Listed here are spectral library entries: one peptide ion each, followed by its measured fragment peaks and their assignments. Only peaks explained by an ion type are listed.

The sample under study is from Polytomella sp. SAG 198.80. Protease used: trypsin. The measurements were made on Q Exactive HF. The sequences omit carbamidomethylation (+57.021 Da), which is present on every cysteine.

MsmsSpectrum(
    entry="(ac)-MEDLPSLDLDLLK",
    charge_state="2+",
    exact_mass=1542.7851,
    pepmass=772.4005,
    mass_to_charge=[129.102,146.063,147.112,174.058,201.123,227.066,245.077,260.197,303.101,342.204,344.146,373.280,413.203,418.128,457.227,488.307,498.288,526.282,601.387,641.311,716.414,916.524,1013.583],
    rel_int=[1,2,1,5,1,4,15,2,5,2,2,2,10,11,3,4,2,3,6,26,5,13,100],
    annotation=["y1-H2O","a1","y1","b1","internal SL","internal ED-H2O","internal ED","y2","b2","internal LDL","internal DLD","y3","internal DLPS","b3","internal LDLD","y4","y9-H2O^2","internal PSLDL","y5","internal PSLDLD","y6","y8","y9"]
)
Posterior probability: 99%

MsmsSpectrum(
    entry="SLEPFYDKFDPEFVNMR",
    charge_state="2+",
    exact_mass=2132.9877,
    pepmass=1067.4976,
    mass_to_charge=[173.127,201.122,217.133,245.127,408.188,420.200,523.216,633.296,651.307,666.335,854.395,875.401,892.428,902.912,958.422,1007.458,1154.522,1282.610,1397.630,1560.697,1804.818],
    rel_int=[2,2,1,3,2,1,7,1,3,4,2,2,100,14,3,17,25,22,26,13,18],
    annotation=["a2","b2","internal PF-CO","internal PF","internal PFY","y3","internal PFYD","y10-NH3^2","internal PFYDK","y5","y13^2","y7-NH3","y7","y14^2","y15-H2O^2","y8","y9","y10","y11","y12","y14"]
)
Posterior probability: 99%

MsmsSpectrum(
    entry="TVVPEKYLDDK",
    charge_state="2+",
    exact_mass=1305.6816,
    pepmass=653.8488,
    mass_to_charge=[129.103,130.087,136.076,147.114,173.129,201.124,227.103,262.140,355.198,457.254,490.251,495.247,504.255,518.264,520.279,746.370,781.404,892.446,910.458,1007.503,1106.564],
    rel_int=[5,1,6,4,11,16,2,6,4,1,5,3,22,11,2,18,28,4,20,100,24],
    annotation=["y1-H2O","y1-NH3","imm Y","y1","a2","b2","internal PE","y2","internal PEK","b8-NH3^2","y4","y8-H2O^2","y8^2","internal PEKY","internal KYLD","internal PEKYLD","y6","y7-H2O","y7","y8","y9"]
)
Posterior probability: 99%